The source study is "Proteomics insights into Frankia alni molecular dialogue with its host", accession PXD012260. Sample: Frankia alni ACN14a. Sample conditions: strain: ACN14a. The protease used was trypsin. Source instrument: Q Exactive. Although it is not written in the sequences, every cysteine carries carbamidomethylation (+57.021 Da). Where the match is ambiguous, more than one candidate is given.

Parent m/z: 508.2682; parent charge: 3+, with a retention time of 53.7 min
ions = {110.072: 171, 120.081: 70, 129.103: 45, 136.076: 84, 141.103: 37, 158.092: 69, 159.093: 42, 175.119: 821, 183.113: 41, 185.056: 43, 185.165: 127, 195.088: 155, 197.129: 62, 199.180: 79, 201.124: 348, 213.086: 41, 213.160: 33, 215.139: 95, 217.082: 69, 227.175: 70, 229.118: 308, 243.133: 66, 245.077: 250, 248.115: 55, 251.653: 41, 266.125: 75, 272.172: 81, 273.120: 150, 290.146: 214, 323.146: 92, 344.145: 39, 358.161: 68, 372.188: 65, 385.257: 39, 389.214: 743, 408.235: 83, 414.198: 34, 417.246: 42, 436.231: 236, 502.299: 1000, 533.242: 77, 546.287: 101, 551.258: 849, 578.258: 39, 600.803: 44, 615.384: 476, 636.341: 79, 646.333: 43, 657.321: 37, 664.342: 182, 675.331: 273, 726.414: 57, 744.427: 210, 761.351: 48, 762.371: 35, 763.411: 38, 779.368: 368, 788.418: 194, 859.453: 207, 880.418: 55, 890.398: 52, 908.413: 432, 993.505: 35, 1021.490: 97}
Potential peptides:
1) HGAGLDLDELLVDR	99%
Modified residues: none
Intensity explained: 85%
Cleavages seen: 12 of 13
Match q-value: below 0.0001
Species: Frankia alni
Precursor neutral mass: 1521.783 Da
Order not shown by the fragments: H1-G2
Peak annotations: 110.07 immonium H, 158.09 y1-NH3, 175.12 y1, 185.17 int(LV-CO), 195.09 b2, 199.18 int(LL-CO), 201.12 int(LD-CO), 213.16 int(LV), 215.14 int(EL-CO), 217.08 int(DE-CO), 227.18 int(LL), 229.12 int(LD), 243.13 int(EL), 245.08 int(DE), 248.12 b3-H2O, 251.65 y4 2+, 266.13 b3, 273.12 y2-NH3, 290.15 y2, 323.15 b4, 344.15 int(DLD), 358.16 int(LDE), 372.19 y3-NH3, 389.21 y3, 408.24 a5, 436.23 b5, 502.30 y4, 533.24 b6-H2O, 551.26 b6, 615.38 y5, 646.33 b7-H2O, 664.34 b7, 726.41 y6-H2O, 744.43 y6, 779.37 b8, 859.45 y7, 880.42 a9, 890.40 b9-H2O, 908.41 b9, 993.51 a10, 1021.49 b10